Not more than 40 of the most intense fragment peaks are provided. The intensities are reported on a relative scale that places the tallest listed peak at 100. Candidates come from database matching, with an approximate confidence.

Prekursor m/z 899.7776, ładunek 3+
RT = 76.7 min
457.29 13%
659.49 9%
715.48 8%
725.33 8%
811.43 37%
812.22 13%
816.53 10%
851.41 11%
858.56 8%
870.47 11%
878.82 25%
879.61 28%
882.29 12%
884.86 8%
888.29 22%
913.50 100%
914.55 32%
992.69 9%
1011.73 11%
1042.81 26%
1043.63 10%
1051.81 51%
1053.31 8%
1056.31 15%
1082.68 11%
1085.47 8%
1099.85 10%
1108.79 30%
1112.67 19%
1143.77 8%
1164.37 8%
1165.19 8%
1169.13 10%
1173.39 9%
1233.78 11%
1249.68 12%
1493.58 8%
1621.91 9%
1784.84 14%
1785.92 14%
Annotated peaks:
| m/z | ion |
|---|---|
| 715.48 | y7 |
| 816.53 | y8 |
| 913.50 | y9 |
| 725.33 | y13^2+ |
| 1051.81 | y18^2+ |
| 1108.79 | y19^2+ |
| 1173.39 | y20^2+ |
| 1249.68 | b10 |
| 1493.58 | b12 |
| 1621.91 | b13 |
| 811.43 | b13^2+ |
| 1784.84 | b14 |
| 1056.31 | b18^2+ |
| 1112.67 | b19^2+ |
| 1169.13 | b20^2+ |
| 1233.78 | b21^2+ |
| 1042.81 | y18-H2O^2+ |
| 1099.85 | y19-H2O^2+ |
| 1164.37 | y20-H2O^2+ |
| 1011.73 | b17-H2O^2+ |
| 851.41 | a7 |
| 457.29 | y4-NH3 or y9^2+ |
| 914.55 | y9 isotope |
| 1785.92 | b14 isotope |
Candidate: [Gln->pyro-Glu]-QLQENPWEQLEDKYPTGAIIEGR
Estimated confidence: 99%
Also possible: none
Chemical formula: C120H181N31O40
Calculated monoisotopic mass: 2696.3082 Da
Bond coverage: 13 of 22
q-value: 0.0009
Protein: Small ribosomal subunit protein bS1 (GRAN_1974, A0A4V1L6B3)
Residues whose order the peaks leave open: Q1-Q3, P6-L10, E11-D12, G17-A18, G22-R23

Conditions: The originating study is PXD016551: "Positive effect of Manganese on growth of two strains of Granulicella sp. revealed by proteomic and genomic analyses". Taxon: Granulicella sp. Experimental condition: strain: WH15; genome: CP042596; material: cells (cytosolic protein extract); time: day 4 of growth; medium: PSYL5 medium. Protease used: trypsin. Acquisition details: instrument LTQ Orbitrap Velos, fragmentation CID. Fragment m/z values are accurate only to about 0.5.